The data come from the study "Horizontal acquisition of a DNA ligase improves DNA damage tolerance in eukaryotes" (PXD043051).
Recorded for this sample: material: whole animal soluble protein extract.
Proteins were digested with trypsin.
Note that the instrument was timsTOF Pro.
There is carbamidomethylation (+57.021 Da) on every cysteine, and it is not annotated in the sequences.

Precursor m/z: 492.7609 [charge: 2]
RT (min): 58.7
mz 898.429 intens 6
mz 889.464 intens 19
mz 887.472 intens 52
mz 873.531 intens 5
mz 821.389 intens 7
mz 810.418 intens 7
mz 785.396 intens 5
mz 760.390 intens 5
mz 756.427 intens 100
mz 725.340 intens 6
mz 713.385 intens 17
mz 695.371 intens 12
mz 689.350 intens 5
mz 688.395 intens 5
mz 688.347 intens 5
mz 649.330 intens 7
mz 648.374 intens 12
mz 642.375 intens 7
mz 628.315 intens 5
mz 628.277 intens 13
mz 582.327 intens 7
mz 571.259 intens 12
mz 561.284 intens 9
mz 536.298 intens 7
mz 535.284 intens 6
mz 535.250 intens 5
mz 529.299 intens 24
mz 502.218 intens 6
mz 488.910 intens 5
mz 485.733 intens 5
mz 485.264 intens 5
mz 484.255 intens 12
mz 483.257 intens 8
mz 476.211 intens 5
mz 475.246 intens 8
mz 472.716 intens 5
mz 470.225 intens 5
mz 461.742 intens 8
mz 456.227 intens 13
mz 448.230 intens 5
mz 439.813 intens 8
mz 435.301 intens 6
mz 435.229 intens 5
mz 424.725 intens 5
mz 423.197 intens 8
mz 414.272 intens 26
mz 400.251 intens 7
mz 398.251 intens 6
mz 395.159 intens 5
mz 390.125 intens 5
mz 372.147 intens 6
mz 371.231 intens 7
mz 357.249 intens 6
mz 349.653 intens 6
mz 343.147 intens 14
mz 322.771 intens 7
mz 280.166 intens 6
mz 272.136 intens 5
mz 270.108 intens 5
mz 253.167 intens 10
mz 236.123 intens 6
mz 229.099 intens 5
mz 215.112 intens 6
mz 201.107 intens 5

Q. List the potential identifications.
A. PMNIDGPIK
Probability: 0.99
Close rivals: none close

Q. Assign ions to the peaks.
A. 357.249 y3, 414.272 y4, 529.299 y5, 642.375 y6, 756.427 y7, 887.472 y8, 229.099 b2, 343.147 b3, 456.227 b4, 571.259 b5, 628.277 b6, 725.340 b7, 435.229 y8-H2O++, 821.389 b8-NH3, 201.107 a2, 484.255 parent-NH3++, 270.108 DGP internal

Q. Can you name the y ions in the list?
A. y3, y4, y5, y6, y7 and y8.

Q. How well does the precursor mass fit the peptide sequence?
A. The m/z calculates to 492.7628, so the error is -3.8 ppm.

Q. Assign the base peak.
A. At m/z 756.427: y7, corresponding to the last 7 residues (NIDGPIK), charge 1+.